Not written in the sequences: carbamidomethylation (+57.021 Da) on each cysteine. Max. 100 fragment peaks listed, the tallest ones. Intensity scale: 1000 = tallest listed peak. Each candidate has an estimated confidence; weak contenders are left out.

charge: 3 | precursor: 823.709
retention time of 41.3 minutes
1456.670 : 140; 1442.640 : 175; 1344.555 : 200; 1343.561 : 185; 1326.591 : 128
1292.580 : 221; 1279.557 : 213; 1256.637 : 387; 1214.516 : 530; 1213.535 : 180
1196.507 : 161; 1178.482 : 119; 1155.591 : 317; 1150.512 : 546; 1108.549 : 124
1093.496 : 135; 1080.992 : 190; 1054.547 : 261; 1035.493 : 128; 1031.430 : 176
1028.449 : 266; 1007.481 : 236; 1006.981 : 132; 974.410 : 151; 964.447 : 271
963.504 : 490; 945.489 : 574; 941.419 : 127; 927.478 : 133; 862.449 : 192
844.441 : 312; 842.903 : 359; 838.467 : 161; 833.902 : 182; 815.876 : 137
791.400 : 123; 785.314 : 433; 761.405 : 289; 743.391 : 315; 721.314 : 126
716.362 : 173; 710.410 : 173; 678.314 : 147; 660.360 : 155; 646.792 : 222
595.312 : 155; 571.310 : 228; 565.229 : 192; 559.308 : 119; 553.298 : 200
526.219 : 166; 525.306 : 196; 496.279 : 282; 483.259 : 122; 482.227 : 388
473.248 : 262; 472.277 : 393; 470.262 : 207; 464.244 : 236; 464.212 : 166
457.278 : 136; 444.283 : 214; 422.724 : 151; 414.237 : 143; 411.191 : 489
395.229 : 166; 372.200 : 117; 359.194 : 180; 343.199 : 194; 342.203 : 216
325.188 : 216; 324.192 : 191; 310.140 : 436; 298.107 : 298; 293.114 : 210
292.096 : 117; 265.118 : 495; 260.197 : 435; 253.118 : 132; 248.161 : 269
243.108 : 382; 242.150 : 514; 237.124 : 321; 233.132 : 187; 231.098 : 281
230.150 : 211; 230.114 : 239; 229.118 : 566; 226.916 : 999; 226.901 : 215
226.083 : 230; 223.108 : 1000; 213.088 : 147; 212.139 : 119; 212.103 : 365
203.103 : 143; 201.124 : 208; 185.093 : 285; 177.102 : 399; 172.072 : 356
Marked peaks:
| m/z | ion |
|---|---|
| 223.108 | y2 |
| 310.140 | y3 |
| 785.314 | y8 |
| 941.419 | y9 |
| 1028.449 | y10 |
| 1214.516 | y12 |
| 1343.561 | y13 |
| 230.150 | b2 |
| 359.194 | b3 |
| 472.277 | b4 |
| 559.308 | b5 |
| 660.360 | b6 |
| 761.405 | b7 |
| 862.449 | b8 |
| 963.504 | b9 |
| 842.903 | b15++ |
| 1006.981 | b19++ |
| 721.314 | y8-CH4SO |
| 964.447 | y10-CH4SO |
| 1093.496 | y11-CH4SO |
| 1150.512 | y12-CH4SO |
| 1196.507 | y12-H2O |
| 1279.557 | y13-CH4SO |
| 212.139 | b2-H2O |
| 743.391 | b7-H2O |
| 372.200 | b7-H2O++ |
| 844.441 | b8-H2O |
| 422.724 | b8-H2O++ |
| 945.489 | b9-H2O |
| 473.248 | b9-H2O++ |
| 1108.549 | b10-H2O |
| 833.902 | b15-H2O++ |
| 444.283 | a4 |
| 292.096 | internal SGM(ox) |
| 1007.481 | b19++ 13C |
| 1344.555 | y13 13C |
Plausible peptides:
1. KTEISTTTTYEGESRPSSGM(ox)SGF (0.98)
Modifications: oxidation on M20; Molecular formula: C102H161N27O42S; Intensity explained: 38%; Backbone bonds with an ion: 16 of 22; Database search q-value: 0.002; Precursor neutral mass: 2468.105 Da

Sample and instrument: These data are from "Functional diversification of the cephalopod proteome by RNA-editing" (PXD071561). Sample origin: Doryteuthis pealeii. Protein cleavage by trypsin. Spectra were acquired by HCD fragmentation; the instrument was Orbitrap Exploris 480.